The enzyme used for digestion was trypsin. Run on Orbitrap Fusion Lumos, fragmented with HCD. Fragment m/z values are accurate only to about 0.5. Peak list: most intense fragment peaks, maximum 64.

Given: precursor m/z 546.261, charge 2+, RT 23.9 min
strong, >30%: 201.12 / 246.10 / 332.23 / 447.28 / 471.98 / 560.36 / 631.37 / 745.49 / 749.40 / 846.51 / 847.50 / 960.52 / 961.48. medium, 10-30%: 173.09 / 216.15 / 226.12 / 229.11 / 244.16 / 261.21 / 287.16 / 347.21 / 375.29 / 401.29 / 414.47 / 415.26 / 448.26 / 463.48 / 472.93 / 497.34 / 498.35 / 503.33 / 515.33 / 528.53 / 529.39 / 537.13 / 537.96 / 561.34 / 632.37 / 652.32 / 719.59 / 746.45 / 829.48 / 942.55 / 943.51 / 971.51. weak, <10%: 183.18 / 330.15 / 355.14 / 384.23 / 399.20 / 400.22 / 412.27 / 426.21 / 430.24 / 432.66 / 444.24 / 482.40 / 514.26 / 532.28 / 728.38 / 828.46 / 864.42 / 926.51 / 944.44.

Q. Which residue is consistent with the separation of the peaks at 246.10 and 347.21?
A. Delta = 101.11; match: threonine (T) (residue mass 101.05).

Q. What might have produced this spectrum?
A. MNTNAIDANK
Posterior probability: 99%

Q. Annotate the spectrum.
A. 261.21 [y2]; 332.23 [y3]; 447.28 [y4]; 560.36 [y5]; 631.37 [y6]; 745.49 [y7]; 846.51 [y8]; 960.52 [y9]; 246.10 [b2]; 347.21 [b3]; 532.28 [b5]; 244.16 [y2-NH3]; 430.24 [y4-NH3]; 728.38 [y7-NH3]; 828.46 [y8-H2O]; 829.48 [y8-NH3]; 942.55 [y9-H2O]; 943.51 [y9-NH3]; 229.11 [b2-NH3]; 330.15 [b3-NH3]; 444.24 [b4-NH3]; 514.26 [b5-H2O]; 515.33 [b5-NH3]; 448.26 [y4 isotope]; 561.34 [y5 isotope]; 632.37 [y6 isotope]; 746.45 [y7 isotope]; 847.50 [y8 isotope]; 944.44 [y9-NH3 isotope]; 961.48 [y9 isotope]

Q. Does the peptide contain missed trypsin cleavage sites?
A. Count: 0.

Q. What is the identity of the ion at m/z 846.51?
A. m/z 846.51, ion y8, the last 8 residues (TNAIDANK), charge 1+.

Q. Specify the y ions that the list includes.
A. y2, y3, y4, y5, y6, y7, y8 and y9.